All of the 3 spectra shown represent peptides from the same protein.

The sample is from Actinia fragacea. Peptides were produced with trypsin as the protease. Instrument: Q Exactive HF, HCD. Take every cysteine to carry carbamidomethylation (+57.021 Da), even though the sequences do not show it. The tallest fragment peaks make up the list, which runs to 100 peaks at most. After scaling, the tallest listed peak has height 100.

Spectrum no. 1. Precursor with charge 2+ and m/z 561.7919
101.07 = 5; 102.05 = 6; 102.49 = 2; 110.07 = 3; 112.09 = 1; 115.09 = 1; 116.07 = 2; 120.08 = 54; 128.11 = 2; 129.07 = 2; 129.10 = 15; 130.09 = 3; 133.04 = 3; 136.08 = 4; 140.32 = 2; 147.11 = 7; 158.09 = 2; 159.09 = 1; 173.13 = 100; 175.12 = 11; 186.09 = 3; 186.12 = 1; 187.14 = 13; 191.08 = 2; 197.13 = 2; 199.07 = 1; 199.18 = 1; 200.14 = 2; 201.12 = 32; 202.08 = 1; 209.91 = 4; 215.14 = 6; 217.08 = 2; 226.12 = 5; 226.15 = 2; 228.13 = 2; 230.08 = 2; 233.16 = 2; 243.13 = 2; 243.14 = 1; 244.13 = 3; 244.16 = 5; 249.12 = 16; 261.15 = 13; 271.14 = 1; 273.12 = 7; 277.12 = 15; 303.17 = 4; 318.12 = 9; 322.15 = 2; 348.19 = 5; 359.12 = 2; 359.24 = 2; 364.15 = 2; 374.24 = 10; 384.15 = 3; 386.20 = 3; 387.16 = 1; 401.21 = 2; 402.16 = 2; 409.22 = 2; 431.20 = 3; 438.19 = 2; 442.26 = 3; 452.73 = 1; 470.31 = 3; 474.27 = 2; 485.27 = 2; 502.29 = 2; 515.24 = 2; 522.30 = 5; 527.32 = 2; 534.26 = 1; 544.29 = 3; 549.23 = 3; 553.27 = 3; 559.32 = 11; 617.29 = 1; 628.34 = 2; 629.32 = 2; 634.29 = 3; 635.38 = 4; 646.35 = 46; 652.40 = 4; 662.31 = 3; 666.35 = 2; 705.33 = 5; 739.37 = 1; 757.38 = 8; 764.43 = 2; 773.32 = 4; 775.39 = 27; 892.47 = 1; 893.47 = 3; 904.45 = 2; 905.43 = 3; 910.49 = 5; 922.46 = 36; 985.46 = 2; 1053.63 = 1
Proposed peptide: SLFESGQLNK
Estimated confidence: 0.99
Could also be: none in contention
What each peak is: 101.07 imm(Q); 102.05 imm(E); 120.08 imm(F); 129.10 y(1)-H2O; 130.09 y(1)-NH3; 147.11 y(1); 158.09 internal-GQ-CO; 173.13 a(2); 186.09 internal-GQ; 199.07 internal-ES-H2O; 200.14 internal-LN-CO; 201.12 b(2); 217.08 internal-ES; 228.13 internal-LN; 243.14 y(2)-H2O; 244.13 y(2)-NH3; 249.12 internal-FE-CO; 261.15 y(2); 273.12 internal-SGQ; 277.12 internal-FE; 348.19 b(3); 364.15 internal-FES; 374.24 y(3); 386.20 internal-SGQL; 402.16 internal-ESGQ; 452.73 y(8)-H2O++; 485.27 y(4)-NH3; 502.29 y(4); 559.32 y(5); 628.34 y(6)-H2O; 629.32 y(6)-NH3; 646.35 y(6); 757.38 y(7)-H2O; 775.39 y(7); 904.45 y(8)-H2O; 905.43 y(8)-NH3; 922.46 y(8)

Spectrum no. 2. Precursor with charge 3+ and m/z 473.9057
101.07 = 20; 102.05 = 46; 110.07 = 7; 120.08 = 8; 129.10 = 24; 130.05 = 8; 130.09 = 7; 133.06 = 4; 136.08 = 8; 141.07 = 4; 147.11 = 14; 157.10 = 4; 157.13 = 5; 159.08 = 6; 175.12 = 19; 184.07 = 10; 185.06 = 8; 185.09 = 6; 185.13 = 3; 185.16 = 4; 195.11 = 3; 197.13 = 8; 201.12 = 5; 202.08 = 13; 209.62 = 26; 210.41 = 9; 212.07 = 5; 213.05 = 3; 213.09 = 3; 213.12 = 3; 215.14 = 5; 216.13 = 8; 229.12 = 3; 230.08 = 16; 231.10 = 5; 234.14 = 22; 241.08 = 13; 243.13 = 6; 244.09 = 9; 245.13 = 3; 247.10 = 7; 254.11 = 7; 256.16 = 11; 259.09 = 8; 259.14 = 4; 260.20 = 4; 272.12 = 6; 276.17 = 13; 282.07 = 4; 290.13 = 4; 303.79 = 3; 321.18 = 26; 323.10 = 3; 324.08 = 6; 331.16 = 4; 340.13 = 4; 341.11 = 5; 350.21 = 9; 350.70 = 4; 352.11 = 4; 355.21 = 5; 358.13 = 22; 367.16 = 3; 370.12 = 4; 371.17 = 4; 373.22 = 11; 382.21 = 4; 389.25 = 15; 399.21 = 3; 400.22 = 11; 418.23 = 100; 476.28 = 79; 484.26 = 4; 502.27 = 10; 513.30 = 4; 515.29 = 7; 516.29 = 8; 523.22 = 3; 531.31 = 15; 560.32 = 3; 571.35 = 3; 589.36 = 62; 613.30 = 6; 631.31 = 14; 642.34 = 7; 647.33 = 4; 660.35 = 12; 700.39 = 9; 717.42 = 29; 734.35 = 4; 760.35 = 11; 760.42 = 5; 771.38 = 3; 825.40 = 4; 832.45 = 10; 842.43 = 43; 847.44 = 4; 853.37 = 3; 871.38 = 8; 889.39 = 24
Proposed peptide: KMIEEEELPSSK
Estimated confidence: 0.99
Could also be: none in contention
What each peak is: 102.05 imm(E); 129.10 y(1)-H2O; 130.09 y(1)-NH3; 147.11 y(1); 209.62 y(4)++; 216.13 y(2)-H2O; 234.14 y(2); 254.11 internal-PSS-H2O; 272.12 internal-PSS; 321.18 y(3); 355.21 b(3)-H2O; 373.22 b(3); 400.22 y(4)-H2O; 418.23 y(4); 484.26 b(4)-H2O; 502.27 b(4); 513.30 y(5)-H2O; 531.31 y(5); 613.30 b(5)-H2O; 631.31 b(5); 642.34 y(6)-H2O; 660.35 y(6); 760.35 b(6); 771.38 y(7)-H2O; 871.38 b(7)-H2O; 889.39 b(7)

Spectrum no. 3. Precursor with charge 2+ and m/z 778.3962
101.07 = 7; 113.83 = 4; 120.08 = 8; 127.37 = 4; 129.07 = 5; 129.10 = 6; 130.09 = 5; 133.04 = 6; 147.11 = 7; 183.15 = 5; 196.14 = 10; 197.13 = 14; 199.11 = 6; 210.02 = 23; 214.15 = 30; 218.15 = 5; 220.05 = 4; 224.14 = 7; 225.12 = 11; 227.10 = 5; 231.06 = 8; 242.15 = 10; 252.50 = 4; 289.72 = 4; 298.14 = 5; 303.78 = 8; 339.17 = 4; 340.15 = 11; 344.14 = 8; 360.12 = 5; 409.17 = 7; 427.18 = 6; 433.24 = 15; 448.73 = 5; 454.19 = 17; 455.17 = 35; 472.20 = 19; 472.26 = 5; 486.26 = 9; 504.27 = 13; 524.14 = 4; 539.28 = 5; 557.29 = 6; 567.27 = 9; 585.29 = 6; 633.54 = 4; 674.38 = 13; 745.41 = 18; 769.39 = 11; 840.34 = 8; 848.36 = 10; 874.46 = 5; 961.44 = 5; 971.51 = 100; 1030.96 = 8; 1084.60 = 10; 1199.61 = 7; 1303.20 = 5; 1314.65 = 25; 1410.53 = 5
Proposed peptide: QIDDLPEAGIASQAK
Estimated confidence: 0.90
Could also be: none in contention
What each peak is: 101.07 a(1); 129.07 internal-AG; 129.10 y(1)-H2O; 130.09 y(1)-NH3; 147.11 y(1); 199.11 internal-PE-CO; 214.15 a(2); 218.15 y(2); 224.14 b(2)-H2O; 225.12 b(2)-NH3; 227.10 internal-PE; 231.06 internal-DD; 242.15 b(2); 298.14 internal-PEA; 339.17 b(3)-H2O; 340.15 b(3)-NH3; 344.14 internal-IDD; 433.24 y(4); 454.19 b(4)-H2O; 455.17 b(4)-NH3; 472.20 b(4); 486.26 y(10)++; 504.27 y(5); 539.28 internal-PEAGIA; 557.29 a(5); 567.27 b(5)-H2O; 585.29 b(5); 674.38 y(7); 745.41 y(8); 769.39 precursor-H2O++; 874.46 y(9); 971.51 y(10); 1084.60 y(11); 1199.61 y(12); 1314.65 y(13)

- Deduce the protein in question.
  Uncharacterized protein LOC116287130 isoform X1 (LOC116287130, A0A6P8HAV6, Actinia tenebrosa).

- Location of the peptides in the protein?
  QIDDLPEAGIASQAK (112-126), SLFESGQLNK (481-490), KMIEEEELPSSK (526-537).

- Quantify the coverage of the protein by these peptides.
  37 of its 892 residues (4%).